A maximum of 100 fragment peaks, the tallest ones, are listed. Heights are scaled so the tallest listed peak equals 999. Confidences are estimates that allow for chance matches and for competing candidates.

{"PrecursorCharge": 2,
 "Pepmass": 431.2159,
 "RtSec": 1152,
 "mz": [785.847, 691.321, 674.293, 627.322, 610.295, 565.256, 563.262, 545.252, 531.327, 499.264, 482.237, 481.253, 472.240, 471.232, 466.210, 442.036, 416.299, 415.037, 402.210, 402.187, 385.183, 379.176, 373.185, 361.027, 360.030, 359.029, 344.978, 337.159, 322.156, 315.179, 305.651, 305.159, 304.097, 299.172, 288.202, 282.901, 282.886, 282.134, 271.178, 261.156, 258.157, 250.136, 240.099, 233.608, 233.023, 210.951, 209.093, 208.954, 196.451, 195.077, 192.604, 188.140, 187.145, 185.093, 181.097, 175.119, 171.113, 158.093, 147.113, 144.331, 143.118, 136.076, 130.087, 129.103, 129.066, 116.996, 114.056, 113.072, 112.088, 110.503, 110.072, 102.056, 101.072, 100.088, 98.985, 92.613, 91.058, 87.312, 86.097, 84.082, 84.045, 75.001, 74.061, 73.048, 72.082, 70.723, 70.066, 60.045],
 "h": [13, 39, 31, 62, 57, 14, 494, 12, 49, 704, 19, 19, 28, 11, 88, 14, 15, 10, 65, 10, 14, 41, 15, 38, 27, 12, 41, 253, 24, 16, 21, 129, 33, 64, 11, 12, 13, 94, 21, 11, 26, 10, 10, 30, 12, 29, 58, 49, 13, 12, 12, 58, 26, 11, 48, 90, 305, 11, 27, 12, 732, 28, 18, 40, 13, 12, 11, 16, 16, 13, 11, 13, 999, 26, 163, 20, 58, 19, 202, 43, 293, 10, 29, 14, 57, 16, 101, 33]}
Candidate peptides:
#1 GLQPSGM(ox)R | 99%
Modified residues: oxidation on M7
Precursor error: -0.2 ppm
Cleavages seen: 6 of 7
Protein: Filamin B (FLNB, A0A671XTP3)
Position in protein: 474-481
Peak identities: 60.045 = S immonium; 70.066 = P immonium; 84.045 = Q-NH3 immonium; 86.097 = L/I immonium; 101.072 = Q immonium; 112.088 = R-NH3 immonium; 143.118 = a2; 158.093 = y1-NH3; 171.113 = b2; 175.119 = y1; 185.093 = internal PS; 233.608 = y4²⁺; 250.136 = y5-CH4SO²⁺; 258.157 = y2-CH4SO; 271.178 = a3; 282.134 = y5²⁺; 299.172 = b3; 315.179 = y3-CH4SO; 322.156 = y2; 337.159 = y6-H2O²⁺; 379.176 = y3; 402.210 = y4-CH4SO; 466.210 = y4; 499.264 = y5-CH4SO; 545.252 = y5-H2O; 563.262 = y5; 627.322 = y6-CH4SO; 674.293 = y6-NH3; 691.321 = y6

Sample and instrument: Species of origin: Sparus aurata. Sample conditions: material: skin mucus; treatment: hypoxia. The sample was digested using trypsin. Mass spectrometer used: Q Exactive.